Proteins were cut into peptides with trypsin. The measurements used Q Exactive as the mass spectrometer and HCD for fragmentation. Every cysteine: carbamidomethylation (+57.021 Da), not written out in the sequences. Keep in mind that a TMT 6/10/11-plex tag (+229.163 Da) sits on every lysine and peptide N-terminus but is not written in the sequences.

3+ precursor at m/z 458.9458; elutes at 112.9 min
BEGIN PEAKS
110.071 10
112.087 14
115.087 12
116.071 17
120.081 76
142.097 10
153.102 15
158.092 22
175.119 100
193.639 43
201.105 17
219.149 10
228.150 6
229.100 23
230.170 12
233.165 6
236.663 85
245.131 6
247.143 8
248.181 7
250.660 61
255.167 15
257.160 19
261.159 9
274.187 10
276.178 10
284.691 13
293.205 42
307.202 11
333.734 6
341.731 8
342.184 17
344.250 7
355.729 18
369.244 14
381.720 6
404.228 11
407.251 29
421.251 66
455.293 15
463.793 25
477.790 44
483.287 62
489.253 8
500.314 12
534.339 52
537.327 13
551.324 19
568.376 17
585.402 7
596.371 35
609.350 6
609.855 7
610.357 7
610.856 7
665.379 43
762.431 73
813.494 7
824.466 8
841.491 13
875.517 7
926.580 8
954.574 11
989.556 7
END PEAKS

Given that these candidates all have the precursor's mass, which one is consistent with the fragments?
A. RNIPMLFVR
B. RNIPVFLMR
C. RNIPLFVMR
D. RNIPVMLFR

RNIPMLFVR, labeled A. b and y ion matches: 18 for A, 11 for B, 11 for C and 11 for D.

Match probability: 0.99
Fragment annotation:
m/z 112.087: imm R-NH3
m/z 120.081: imm F
m/z 158.092: y1-NH3
m/z 175.119: y1
m/z 193.639: b1++
m/z 201.105: internal-PM-CO
m/z 219.149: internal-FV-CO
m/z 229.100: internal-PM
m/z 230.170: whole tag
m/z 233.165: internal-LF-CO
m/z 245.131: internal-ML
m/z 247.143: internal-FV
m/z 250.660: b2++
m/z 257.160: y2-NH3
m/z 261.159: internal-LF
m/z 274.187: y2
m/z 307.202: b3++
m/z 342.184: internal-IPM
m/z 355.729: b4++
m/z 381.720: y6++
m/z 404.228: y3-NH3
m/z 421.251: y3
m/z 477.790: b6++
m/z 483.287: b2-NH3
m/z 489.253: internal-PMLF
m/z 500.314: b2
m/z 534.339: y4
m/z 551.324: b7++
m/z 585.402: a3
m/z 596.371: b3-NH3
m/z 665.379: y5
m/z 762.431: y6
m/z 813.494: a5
m/z 824.466: b5-NH3
m/z 841.491: b5
m/z 875.517: y7
m/z 926.580: a6
m/z 954.574: b6
m/z 989.556: y8